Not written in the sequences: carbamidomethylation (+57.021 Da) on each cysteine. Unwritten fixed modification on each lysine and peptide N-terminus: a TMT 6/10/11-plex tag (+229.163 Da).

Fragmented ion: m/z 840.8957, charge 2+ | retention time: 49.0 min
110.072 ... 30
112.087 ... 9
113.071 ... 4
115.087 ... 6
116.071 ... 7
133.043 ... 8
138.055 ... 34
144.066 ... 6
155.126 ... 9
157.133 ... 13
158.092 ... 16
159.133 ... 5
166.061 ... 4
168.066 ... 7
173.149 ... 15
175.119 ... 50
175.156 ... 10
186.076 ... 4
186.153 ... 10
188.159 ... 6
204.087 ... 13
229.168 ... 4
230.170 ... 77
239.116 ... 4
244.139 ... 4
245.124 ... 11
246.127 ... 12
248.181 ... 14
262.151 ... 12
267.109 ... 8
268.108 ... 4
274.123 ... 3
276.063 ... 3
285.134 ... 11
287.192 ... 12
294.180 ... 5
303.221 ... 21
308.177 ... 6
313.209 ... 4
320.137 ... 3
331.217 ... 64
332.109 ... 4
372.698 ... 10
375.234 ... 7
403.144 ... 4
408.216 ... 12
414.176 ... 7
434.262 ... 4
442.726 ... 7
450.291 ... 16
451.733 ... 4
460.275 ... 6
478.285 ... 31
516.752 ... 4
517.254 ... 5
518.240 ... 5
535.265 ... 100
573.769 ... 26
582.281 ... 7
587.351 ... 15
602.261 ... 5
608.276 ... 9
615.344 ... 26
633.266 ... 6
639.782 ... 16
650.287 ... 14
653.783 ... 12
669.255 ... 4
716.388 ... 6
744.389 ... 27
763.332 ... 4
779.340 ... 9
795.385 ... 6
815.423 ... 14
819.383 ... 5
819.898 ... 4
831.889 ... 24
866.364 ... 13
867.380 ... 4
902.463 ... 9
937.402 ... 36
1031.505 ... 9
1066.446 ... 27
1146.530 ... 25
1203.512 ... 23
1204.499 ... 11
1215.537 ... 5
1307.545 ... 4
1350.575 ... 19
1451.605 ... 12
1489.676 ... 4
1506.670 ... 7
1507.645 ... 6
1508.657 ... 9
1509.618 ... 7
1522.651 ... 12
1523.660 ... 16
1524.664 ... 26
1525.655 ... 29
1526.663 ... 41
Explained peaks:
175.119: y1
262.151: y2
375.234: y3
535.265: y4
650.287: y5
779.340: y6
866.364: y7
937.402: y8
1066.446: y9
1203.512: y10
602.261: y10(2+)
1350.575: y11
331.217: b1
478.285: b2
615.344: b3
744.389: b4
815.423: b5
902.463: b6
451.733: b6(2+)
1031.505: b7
1146.530: b8
573.769: b8(2+)
653.783: b9(2+)
1506.670: b11
158.092: y1-17
244.139: y2-18
245.124: y2-17
517.254: y4-18
518.240: y4-17
633.266: y5-17
460.275: b2-18
442.726: b6-18(2+)
303.221: a1
450.291: a2
587.351: a3
716.388: a4
831.889: p-18(2+)
239.116: int HE-28
246.127: int CI-28
267.109: int HE
274.123: int CI
276.063: int DC
285.134: int FH
332.109: int SED
403.144: int ASED
414.176: int FHE
110.072: imm H
112.087: imm R-17
133.043: imm C(cam)
230.170: intact tag
Peptide matches:
#1 TFHEASEDCISR, probability 99%
Intensity explained: 65%
Bond coverage: 11 of 11
From protein: C-type lectin domain family 3 member B (CLEC3B, A0A8C0N269)
Protein positions: 90-101
Organism: Canis lupus
Neutral mass: 1679.777 Da
Order not fixed by the main ion series: none

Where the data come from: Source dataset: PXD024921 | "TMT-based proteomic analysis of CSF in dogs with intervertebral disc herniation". Material from Canis lupus familiaris was analysed. Enzyme used for proteolysis: trypsin. MS instrument: Q Exactive Plus.